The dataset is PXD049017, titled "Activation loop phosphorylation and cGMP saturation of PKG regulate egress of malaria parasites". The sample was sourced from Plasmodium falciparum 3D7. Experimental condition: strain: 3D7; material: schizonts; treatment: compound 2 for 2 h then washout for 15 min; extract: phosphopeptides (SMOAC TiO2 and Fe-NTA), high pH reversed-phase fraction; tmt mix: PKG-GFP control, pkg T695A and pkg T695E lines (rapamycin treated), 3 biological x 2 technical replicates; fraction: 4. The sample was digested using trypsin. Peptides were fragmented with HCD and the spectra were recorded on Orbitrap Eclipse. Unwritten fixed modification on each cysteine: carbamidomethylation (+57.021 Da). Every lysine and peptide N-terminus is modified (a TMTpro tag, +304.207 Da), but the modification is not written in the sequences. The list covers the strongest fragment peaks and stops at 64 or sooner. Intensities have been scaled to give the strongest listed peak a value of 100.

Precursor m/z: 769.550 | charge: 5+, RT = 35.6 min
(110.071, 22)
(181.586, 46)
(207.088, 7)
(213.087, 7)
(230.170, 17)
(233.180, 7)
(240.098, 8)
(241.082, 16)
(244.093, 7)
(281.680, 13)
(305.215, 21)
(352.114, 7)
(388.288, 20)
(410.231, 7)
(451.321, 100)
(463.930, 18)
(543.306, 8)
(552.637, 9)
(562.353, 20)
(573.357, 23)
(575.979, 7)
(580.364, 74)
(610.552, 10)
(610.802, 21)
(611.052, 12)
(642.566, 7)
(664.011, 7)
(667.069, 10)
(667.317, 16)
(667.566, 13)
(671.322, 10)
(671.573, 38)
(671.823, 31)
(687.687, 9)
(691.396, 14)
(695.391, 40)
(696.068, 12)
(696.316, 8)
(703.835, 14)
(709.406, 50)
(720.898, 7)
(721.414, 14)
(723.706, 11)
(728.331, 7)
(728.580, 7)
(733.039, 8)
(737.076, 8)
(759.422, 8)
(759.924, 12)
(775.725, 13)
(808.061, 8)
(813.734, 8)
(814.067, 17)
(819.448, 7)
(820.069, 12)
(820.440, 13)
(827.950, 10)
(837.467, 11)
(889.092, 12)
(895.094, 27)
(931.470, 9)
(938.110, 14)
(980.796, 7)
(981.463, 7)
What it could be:
  RKHDEDQHS(ph)EHS(ph)HQDQDEQEEK, probable
Modifications: phosphorylation on S9 and phosphorylation on S12 | Calculated mass: 3842.7105 Da | Intensity explained: 45% | Cleavages seen: 8 of 21 | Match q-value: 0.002 | Source protein: Nucleolar protein 56 (PF3D7_1118500, Q8III3) | Residues: 465-486 | Organism: Plasmodium falciparum | Measured neutral mass: 3842.714 Da
Ions assigned: H immonium = 110.071, internal-DQ = 244.093, y(2)-H2O++ = 281.680, tag ion = 305.215, y(4)-H2O++ = 410.231, y(1)+ = 451.321, b(6)+++ = 463.930, y(2)-H2O+ = 562.353, b(4)++ = 573.357, y(2)+ = 580.364, y(3)-H2O+ = 691.396, b(6)++ = 695.391, y(3)+ = 709.406, b(7)++ = 759.422, b(7)++ isotope = 759.924, y(4)-H2O+ = 819.448, y(4)-NH3+ = 820.440, b(8)++ = 827.950, y(4)+ = 837.467